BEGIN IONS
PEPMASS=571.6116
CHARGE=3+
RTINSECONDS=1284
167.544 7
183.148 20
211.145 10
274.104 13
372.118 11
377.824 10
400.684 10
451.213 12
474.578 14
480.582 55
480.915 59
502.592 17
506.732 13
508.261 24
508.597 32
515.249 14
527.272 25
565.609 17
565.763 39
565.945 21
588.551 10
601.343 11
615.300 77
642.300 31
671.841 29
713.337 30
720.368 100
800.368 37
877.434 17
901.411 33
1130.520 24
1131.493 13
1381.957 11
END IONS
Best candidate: GDTPIVTQTSADSQHR
Estimated confidence: secure
Next best: none
Theoretical neutral mass: 1711.8125 Da; Error: +0.3 ppm; Share of listed intensity explained: 79%; Cleavages seen: 10 of 15; From protein: Long-chain-fatty-acid--CoA ligase (FEAC_00250, A0A0D8FY06); Residues: 20-35
Fragment ions: internal-PI-CO = 183.15, internal-PI = 211.15, b3 = 274.10, y7 2+ = 400.68, y8 2+ = 451.21, y13 3+ = 480.58, y13 3+ isotope = 480.92, y9-NH3 2+ = 506.73, y9 2+ = 515.25, y4 = 527.27, parent-H2O 3+ = 565.61, y10 2+ = 565.76, parent-NH3 3+ = 565.95, y11 2+ = 615.30, y5 = 642.30, y12 2+ = 671.84, y6 = 713.34, y13 2+ = 720.37, y7 = 800.37, y8 = 901.41, y10 = 1130.52

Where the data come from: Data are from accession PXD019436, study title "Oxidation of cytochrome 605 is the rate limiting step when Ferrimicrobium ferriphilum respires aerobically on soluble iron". The sample was prepared from Ferrimicrobium acidiphilum DSM 19497. The sample: strain: DSM 19497; material: cells. Digested with trypsin. Recorded with HCD fragmentation (instrument: Orbitrap Fusion).